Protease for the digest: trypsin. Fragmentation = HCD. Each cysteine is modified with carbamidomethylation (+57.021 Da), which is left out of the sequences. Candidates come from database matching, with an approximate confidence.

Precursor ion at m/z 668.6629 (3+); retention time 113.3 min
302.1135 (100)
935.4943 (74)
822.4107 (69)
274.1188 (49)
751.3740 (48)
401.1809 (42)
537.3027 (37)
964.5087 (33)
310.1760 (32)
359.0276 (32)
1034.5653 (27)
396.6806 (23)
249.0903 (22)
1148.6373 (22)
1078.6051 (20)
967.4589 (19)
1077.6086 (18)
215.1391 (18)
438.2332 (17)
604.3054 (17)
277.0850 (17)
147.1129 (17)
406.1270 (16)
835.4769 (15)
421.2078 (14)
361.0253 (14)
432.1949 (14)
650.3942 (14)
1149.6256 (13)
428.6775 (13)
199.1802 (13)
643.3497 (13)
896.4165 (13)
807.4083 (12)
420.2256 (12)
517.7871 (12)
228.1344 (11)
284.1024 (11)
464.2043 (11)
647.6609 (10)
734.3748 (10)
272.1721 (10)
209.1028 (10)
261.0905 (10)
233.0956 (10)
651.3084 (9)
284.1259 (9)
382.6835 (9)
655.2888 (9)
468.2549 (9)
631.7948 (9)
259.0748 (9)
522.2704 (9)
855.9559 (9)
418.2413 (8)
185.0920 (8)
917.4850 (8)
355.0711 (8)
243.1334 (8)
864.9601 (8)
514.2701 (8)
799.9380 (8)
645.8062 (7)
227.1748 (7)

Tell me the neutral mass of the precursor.
By the relation M = (m/z − 1.00728) × 3, M is 2002.967 Da.

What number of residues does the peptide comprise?
17 residues long.

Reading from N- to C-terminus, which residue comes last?
K (lysine).

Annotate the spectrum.
y1 +K 147.1129, y2 +Y 310.1760, y3 +Q 438.2332, y4 +V 537.3027, y5 +I 650.3942, y7 +NA 835.4769, y7^2 418.2413, y8 +E 964.5087, y9 +I 1077.6086, y10 +A 1148.6373, y11^2 +H 643.3497, y14^2 +LEA 799.9380, b2 +M[+15.9949]E 277.0850, b3 +E 406.1270, b7^2 428.6775, b8^2 +A 464.2043, y3-18 420.2256, y3-17 421.2078, y13-18^2 734.3748, b2-18 259.0748, a2 249.0903, y9 13C 1078.6051

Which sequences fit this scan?
- M[+15.9949]EELEAHAIENAIVQYK | 99%

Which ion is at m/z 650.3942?
The annotation at m/z 650.3942 is y5, which stands for the last 5 residues (IVQYK), charge 1+.

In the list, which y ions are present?
y1, y2, y3, y4, y5, y7, y8, y9, y10, y11 and y14.